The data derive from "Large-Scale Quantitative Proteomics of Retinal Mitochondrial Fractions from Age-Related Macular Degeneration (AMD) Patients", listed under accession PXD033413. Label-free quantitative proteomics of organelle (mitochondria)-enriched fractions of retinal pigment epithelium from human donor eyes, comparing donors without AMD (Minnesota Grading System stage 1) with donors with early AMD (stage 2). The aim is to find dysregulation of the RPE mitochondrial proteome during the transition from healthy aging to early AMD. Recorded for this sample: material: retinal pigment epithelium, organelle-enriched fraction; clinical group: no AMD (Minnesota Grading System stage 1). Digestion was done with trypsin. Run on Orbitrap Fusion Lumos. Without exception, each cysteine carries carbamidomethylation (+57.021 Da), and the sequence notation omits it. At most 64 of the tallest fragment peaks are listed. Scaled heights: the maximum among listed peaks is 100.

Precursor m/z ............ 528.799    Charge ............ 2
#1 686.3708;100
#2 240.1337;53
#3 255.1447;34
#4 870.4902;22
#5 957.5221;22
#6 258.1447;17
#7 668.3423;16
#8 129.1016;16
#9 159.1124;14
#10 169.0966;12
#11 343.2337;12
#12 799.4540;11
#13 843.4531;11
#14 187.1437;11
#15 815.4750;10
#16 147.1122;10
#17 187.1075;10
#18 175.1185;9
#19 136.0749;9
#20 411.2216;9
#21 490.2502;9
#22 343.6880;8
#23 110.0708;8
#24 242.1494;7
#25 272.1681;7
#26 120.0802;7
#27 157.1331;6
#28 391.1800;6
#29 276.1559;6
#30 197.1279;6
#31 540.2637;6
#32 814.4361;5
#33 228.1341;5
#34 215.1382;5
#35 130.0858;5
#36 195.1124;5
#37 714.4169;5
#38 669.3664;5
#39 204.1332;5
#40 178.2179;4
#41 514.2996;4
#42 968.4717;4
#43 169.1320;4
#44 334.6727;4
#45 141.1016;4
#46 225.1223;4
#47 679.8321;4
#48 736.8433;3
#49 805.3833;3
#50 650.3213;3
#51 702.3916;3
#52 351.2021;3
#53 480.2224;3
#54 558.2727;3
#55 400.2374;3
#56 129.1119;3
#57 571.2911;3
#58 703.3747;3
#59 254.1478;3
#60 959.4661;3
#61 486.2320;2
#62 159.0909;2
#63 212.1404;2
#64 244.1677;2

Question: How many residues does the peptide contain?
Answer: Length: 10 residues.

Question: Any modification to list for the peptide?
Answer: No, there is none to report.

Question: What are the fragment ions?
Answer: 129.10 (y1-H2O) | 130.09 (y1-NH3) | 147.11 (y1) | 159.11 (a2) | 169.10 (b2-H2O) | 169.13 (PV-CO internal) | 187.11 (b2) | 197.13 (PV internal) | 240.13 (b3-H2O) | 258.14 (b3) | 276.16 (y2) | 343.69 (y6²⁺) | 391.18 (y3) | 411.22 (PVVD internal) | 490.25 (y4) | 540.26 (PVVDE internal) | 686.37 (y6) | 799.45 (y7) | 870.49 (y8) | 957.52 (y9)

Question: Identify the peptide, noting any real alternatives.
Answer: VSALPVVDEK - 99%

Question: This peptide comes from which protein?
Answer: 5'-AMP-activated protein kinase subunit gamma-1 (PRKAG1, P54619), residues 225 to 234.